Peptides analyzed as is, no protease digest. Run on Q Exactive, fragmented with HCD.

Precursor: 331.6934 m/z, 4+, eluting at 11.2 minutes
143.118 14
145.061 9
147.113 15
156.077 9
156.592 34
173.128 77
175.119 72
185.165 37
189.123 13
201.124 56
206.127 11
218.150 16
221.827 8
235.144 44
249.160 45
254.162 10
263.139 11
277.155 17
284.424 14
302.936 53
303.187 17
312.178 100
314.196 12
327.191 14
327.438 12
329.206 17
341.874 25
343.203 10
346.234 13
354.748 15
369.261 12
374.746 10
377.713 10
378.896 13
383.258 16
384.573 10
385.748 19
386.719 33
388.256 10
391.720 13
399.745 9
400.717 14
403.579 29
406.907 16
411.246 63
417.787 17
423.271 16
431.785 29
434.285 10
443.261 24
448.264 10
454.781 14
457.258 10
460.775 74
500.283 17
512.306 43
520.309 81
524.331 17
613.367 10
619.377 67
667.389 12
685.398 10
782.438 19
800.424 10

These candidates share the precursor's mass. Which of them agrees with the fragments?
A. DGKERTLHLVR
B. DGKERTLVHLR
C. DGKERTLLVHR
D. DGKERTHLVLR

C, sequence DGKERTLLVHR. Matched b and y fragment ions: 8 for A, 8 for B, 13 for C and 5 for D.

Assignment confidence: 0.99
Fragment ions:
* 145.061 = a2
* 156.592 = y2(2+)
* 175.119 = y1
* 206.127 = y3(2+)
* 302.936 = y10(4+)
* 303.187 = y10(4+) 13C
* 312.178 = y2
* 327.191 = parent-18(4+)
* 327.438 = parent-17(4+)
* 341.874 = y8(3+)
* 384.573 = y9(3+)
* 400.717 = b7(2+)
* 403.579 = y10(3+)
* 411.246 = y3
* 457.258 = b8(2+)
* 500.283 = int(ERTL)
* 512.306 = y8(2+)
* 524.331 = y4
* 800.424 = b7